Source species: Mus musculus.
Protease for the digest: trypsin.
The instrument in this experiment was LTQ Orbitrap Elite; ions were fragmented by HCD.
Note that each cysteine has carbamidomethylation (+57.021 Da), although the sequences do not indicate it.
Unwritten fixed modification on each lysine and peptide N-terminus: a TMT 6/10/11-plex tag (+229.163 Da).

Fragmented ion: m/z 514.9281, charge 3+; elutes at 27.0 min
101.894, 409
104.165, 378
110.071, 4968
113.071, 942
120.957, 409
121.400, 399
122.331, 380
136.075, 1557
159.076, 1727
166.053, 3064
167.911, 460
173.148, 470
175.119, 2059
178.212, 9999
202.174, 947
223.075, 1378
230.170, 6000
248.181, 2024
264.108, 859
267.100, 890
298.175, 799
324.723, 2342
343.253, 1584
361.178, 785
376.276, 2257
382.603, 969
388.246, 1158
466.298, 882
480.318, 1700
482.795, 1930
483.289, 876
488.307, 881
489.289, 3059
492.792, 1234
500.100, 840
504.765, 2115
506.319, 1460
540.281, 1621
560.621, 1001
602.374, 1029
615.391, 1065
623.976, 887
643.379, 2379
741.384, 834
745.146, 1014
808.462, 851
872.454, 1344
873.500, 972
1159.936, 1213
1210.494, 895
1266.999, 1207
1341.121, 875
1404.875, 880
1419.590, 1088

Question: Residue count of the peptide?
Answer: 11 residues long.

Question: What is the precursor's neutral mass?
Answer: 1541.762 Da. Working: subtract the proton mass 1.00728 from the m/z, then multiply by 3.

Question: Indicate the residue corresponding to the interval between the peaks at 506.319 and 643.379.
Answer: gap=137.060; residue=histidine (H); residue mass=137.059

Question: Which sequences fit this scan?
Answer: LYHHNNAQLGM(+15.99) - 0.99

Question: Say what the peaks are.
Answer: imm. H 110.071; imm. Y 136.075; y2-CH4SO 159.076; y1 166.053; y2 223.075; whole tag 230.170; b1 343.253; b2-H2O 488.307; b6(2+) 504.765; b2 506.319; b7(2+) 540.281; a3 615.391; b3 643.379